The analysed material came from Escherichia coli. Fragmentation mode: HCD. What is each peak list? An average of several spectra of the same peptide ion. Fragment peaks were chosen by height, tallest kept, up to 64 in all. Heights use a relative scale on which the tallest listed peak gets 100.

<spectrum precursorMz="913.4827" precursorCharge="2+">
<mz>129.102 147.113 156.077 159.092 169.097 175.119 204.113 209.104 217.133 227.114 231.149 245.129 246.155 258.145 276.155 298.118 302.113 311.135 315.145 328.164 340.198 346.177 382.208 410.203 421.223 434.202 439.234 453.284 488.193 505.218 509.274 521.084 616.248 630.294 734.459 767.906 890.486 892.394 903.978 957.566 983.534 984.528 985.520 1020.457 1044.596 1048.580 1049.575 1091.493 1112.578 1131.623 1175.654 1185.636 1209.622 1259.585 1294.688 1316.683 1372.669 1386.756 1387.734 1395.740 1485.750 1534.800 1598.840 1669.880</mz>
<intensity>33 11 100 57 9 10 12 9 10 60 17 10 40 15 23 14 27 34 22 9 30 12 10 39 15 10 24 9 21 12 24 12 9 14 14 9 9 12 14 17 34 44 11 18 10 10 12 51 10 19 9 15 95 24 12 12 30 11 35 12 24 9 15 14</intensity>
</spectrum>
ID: KYFPDATILALTTN(deam)EK, 0.90
Elemental formula: C84H132N18O27
Monoisotopic mass: 1824.9509 Da
Share of listed intensity explained: 15%
Taxon: Escherichia coli
Residues the ladder does not order: K1-Y2, P4-D5, A6-I8, A10-N14
Peaks accounted for: {"129.10": "y1-H2O+", "147.11": "y1+", "258.15": "y2-H2O+", "276.16": "y2+", "421.22": "b3-H2O+", "439.23": "b3+", "767.91": "y14++", "890.49": "y8+", "1049.58": "b9+", "1175.65": "y11+", "1387.73": "y13+", "1534.80": "y14+"}